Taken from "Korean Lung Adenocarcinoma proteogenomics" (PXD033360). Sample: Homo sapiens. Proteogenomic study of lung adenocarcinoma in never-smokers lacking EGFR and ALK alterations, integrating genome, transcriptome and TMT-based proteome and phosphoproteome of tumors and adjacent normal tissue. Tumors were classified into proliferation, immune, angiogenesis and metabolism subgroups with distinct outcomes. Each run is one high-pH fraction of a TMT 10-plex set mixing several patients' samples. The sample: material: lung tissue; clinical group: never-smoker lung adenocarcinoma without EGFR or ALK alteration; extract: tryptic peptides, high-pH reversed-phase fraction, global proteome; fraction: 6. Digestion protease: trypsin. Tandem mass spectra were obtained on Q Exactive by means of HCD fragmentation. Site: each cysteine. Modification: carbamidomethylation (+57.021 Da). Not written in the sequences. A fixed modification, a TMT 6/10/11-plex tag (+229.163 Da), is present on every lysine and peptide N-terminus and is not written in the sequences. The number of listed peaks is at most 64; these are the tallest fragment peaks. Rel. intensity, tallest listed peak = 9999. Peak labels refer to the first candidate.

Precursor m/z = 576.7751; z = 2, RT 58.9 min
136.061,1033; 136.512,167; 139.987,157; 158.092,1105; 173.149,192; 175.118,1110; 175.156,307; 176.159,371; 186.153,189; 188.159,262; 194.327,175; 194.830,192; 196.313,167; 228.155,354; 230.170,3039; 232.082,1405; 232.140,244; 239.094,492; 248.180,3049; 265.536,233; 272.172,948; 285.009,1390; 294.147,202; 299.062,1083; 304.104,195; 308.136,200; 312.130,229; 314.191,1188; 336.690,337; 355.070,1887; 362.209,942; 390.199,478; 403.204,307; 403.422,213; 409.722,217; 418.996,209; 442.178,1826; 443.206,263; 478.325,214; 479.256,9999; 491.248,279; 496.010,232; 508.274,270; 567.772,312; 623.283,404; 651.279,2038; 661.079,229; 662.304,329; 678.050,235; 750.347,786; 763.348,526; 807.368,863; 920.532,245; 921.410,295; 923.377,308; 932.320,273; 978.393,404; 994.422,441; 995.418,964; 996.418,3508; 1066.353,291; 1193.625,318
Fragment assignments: 175.12 -> y1 +R | 232.14 -> y2 +G | 403.20 -> y4 +GN | 662.30 -> y6 +CV | 763.35 -> y7 +T | 390.20 -> b1 +C | 491.25 -> b2 +T | 651.28 -> b3 +C | 750.35 -> b4 +V | 807.37 -> b5 +G | 921.41 -> b6 +N | 158.09 -> y1-NH3 | 362.21 -> a1 | 623.28 -> a3 | 567.77 -> p-H2O++ | 230.17 -> whole tag
Suggested sequence: CTCVGNGR
Confidence: 99%
Modifications: only the fixed ones
Chemical formula: C41[13C]4H78N15[15N]O15S2
Explained intensity: 26%
Cleavages seen: 7 of 7
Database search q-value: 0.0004
Source protein: Fibronectin (FN1, P02751)
Protein's organism: Homo sapiens
Residues whose order the peaks leave open: none